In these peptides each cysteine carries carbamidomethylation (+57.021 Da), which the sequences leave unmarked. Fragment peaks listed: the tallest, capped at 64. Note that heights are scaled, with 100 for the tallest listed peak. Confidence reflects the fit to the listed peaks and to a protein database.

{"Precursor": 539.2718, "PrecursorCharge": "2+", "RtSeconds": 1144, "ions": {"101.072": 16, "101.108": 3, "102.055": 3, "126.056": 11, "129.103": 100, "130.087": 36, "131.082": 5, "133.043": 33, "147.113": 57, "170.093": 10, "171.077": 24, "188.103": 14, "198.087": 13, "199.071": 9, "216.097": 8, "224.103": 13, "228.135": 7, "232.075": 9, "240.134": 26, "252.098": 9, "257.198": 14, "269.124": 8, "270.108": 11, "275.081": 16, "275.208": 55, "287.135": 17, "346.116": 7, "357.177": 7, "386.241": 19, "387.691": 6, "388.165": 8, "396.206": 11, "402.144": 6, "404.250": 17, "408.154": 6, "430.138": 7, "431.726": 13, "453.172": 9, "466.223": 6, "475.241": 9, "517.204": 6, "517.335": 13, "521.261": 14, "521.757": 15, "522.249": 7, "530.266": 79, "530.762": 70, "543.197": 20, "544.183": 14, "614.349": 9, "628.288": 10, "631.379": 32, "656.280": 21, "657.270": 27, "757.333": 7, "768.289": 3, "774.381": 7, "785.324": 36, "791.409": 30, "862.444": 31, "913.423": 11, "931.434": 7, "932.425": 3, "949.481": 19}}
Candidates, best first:
- QSACNLEKK, probability 99%
Modifications: only the fixed ones
Calculated monoisotopic mass: 1076.5284 Da
Precursor mass error: +0.6 ppm
Explained intensity: 85%
Cleavages seen: 8 of 8
Protein's organism: Homo sapiens
Residues the ladder does not order: none
Ion assignments:
a1	101.07
K immonium	101.11
E immonium	102.06
y1-18	129.10
y1-17	130.09
C(cam) immonium	133.04
y1	147.11
a2	188.10
b2-18	198.09
b2-17	199.07
b2	216.10
int. NL	228.14
int. AC	232.08
y2-18	257.20
b3-18	269.12
b3-17	270.11
int. CN	275.08
y2	275.21
b3	287.14
int. ACN	346.12
int. NLE	357.18
y3-18	386.24
y6-17(2+)	387.69
int. CNL	388.17
y6(2+)	396.21
y3	404.25
b4-17	430.14
y7(2+)	431.73
b8(2+)	466.22
y8(2+)	475.24
int. CNLE	517.20
y4	517.34
p-18(2+)	530.27
p-17(2+)	530.76
b5-18	543.20
b5-17	544.18
y5-17	614.35
y5	631.38
b6-18	656.28
b6-17	657.27
y6-17	774.38
b7-18	785.32
y6	791.41
y7	862.44
b8-18	913.42
b8	931.43
y8	949.48

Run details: Organism(s): Homo sapiens. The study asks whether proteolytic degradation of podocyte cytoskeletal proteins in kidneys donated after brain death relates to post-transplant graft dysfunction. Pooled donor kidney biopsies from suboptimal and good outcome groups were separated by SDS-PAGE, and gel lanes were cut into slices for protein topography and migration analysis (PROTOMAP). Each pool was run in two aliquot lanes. The sample: run type: fraction series; material: kidney cortex biopsy, pooled; fraction: gel slice 04. The proteins were cleaved with trypsin. Tandem mass spectra were obtained on Q Exactive HF.